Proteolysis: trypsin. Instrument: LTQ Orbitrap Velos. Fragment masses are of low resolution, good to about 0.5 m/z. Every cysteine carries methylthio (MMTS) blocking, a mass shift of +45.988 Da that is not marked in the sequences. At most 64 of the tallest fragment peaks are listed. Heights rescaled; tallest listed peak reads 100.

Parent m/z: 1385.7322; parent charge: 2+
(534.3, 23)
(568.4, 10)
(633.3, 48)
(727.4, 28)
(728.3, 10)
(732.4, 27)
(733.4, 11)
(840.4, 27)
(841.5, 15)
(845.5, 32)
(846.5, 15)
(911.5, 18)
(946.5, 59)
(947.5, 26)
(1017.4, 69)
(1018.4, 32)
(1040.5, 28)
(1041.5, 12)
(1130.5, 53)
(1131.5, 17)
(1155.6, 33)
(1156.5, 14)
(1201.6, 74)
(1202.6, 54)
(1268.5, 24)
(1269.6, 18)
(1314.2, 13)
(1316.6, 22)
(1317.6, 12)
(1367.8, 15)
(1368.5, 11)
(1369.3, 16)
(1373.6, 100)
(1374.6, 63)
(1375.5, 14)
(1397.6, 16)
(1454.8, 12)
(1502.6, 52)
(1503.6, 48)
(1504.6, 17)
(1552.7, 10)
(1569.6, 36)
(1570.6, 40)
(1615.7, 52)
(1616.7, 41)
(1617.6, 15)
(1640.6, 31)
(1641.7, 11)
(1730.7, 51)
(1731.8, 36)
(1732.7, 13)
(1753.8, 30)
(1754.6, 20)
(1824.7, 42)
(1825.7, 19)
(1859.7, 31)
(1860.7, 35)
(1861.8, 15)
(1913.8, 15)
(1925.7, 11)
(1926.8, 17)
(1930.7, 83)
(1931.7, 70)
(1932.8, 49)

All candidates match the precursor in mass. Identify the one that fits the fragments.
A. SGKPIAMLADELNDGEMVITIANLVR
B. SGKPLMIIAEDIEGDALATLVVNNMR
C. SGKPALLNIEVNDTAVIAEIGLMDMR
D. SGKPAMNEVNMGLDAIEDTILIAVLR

(B)
Count the b and y ions that match: 3 for A, 28 for B, 1 for C and 1 for D.

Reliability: 99%
Peaks accounted for: 534.3 is y4; 633.3 is y5 +V; 732.4 is y6 +V; 845.5 is y7 +L; 946.5 is y8 +T; 1017.4 is y9 +A; 1130.5 is y10 +L; 1201.6 is y11 +A; 1316.6 is y12 +D; 1373.6 is y13 +G; 1502.6 is y14 +E; 1615.7 is y15 +I; 1730.7 is y16 +D; 1859.7 is y17 +E; 1930.7 is y18 +A; 727.4 is b7; 840.4 is b8 +I; 911.5 is b9 +A; 1040.5 is b10 +E; 1155.6 is b11 +D; 1268.5 is b12 +I; 1397.6 is b13 +E; 1454.8 is b14 +G; 1569.6 is b15 +D; 1640.6 is b16 +A; 1753.8 is b17 +L; 1824.7 is b18 +A; 1925.7 is b19 +T; 1913.8 is y18-NH3; 1552.7 is b15-NH3; 728.3 is b7+i; 733.4 is y6+i; 841.5 is b8+i; 846.5 is y7+i; 947.5 is y8+i; 1018.4 is y9+i; 1041.5 is b10+i; 1131.5 is y10+i; 1156.5 is b11+i; 1202.6 is y11+i; 1269.6 is b12+i; 1317.6 is y12+i; 1374.6 is y13+i; 1503.6 is y14+i; 1570.6 is b15+i; 1616.7 is y15+i; 1641.7 is b16+i; 1731.8 is y16+i; 1754.6 is b17+i; 1825.7 is b18+i; 1860.7 is y17+i; 1931.7 is y18+i